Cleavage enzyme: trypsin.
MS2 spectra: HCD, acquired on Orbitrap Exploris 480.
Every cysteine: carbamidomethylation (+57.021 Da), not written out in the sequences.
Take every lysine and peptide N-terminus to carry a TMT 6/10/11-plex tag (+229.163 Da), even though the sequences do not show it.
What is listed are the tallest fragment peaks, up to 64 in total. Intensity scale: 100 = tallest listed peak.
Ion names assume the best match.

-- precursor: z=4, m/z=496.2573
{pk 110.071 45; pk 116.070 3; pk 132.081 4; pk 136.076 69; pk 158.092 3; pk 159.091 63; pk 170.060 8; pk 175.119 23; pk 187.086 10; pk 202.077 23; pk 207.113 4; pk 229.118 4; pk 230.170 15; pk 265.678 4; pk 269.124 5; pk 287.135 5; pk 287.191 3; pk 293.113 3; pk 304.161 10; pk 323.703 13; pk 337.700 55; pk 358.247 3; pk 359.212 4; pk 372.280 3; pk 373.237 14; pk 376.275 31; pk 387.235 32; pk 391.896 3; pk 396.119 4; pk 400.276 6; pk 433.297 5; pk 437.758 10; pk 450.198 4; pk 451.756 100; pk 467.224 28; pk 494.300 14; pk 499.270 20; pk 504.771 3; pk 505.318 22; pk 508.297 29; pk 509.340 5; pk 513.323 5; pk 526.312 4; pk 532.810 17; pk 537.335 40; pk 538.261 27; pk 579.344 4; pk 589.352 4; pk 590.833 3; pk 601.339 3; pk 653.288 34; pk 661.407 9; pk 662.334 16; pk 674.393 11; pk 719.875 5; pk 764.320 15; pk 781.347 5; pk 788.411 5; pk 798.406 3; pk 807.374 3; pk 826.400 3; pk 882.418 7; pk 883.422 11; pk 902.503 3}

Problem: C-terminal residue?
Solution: R, that is, arginine.

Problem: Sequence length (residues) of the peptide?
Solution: Peptide length = 14 residues.

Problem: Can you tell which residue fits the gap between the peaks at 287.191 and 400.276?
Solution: A residue mass of 113.084, that of leucine or isoleucine (L/I), matches the observed gap of 113.085.

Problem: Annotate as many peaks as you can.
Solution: 451.756 = b6++, 136.076 = Imm-Y, 159.091 = Imm-W, 337.700 = b4++, 110.071 = Imm-H, 537.335 = b3, 653.288 = y5, 387.235 = b5++, 508.297 = b7++, 467.224 = y3, 538.261 = y4, 175.119 = y1, 764.320 = y6-NH3, 230.170 = intact tag, 674.393 = b4, 304.161 = y2, 400.276 = b2, 509.340 = a3, 781.347 = y6, 287.135 = y2-NH3, 229.118 = int. VE, 450.198 = y3-NH3, 158.092 = y1-NH3, 902.503 = b6, 293.113 = int. YE, 372.280 = a2, 287.191 = b1, 601.339 = b8++

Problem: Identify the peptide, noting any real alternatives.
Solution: GIHHVEIWQDAYER (99%)

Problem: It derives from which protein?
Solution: Ring-cleaving dioxygenase (EU348_06765, A0A411DKV8, Chryseobacterium indologenes), residues 154 to 167.

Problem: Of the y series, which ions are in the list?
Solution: y1, y2, y3, y4, y5 and y6.

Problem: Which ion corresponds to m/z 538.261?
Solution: The identity of the m/z 538.261 peak is y4: the last 4 residues (AYER), charge 1+.